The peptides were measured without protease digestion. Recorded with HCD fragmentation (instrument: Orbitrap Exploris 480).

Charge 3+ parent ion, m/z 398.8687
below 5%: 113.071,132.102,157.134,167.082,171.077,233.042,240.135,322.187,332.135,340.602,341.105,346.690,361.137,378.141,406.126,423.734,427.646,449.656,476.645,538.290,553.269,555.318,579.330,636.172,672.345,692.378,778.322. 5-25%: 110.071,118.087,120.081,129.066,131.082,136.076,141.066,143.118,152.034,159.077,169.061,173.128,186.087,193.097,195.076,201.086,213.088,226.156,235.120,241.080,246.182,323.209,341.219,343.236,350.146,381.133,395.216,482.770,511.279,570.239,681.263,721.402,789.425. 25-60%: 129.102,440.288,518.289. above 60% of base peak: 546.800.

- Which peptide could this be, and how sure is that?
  {"GQGYPHDPPKV": 0.99}

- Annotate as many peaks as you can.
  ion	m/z
immonium H	110.071
y_1	118.087
immonium Y	136.076
b_2-NH3	169.061
b_2	186.087
y_2	246.182
internal-PPK	323.209
y_3	343.236
y_6^2+	346.690
internal-PHD	350.146
y_7^2+	395.216
y_4	440.288
y_5-NH3	538.290
y_5	555.318
internal-PHDPPK	672.345
y_6	692.378
y_7	789.425

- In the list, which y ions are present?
  y1, y2, y3, y4, y5, y6 and y7.

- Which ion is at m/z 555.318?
  m/z 555.318 is identified as y_5, representing the last 5 residues (DPPKV), charge 1+.

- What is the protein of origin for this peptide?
  NEDD8-conjugating enzyme Ubc12 (UBE2M, P61081, Homo sapiens), residues 83 to 93.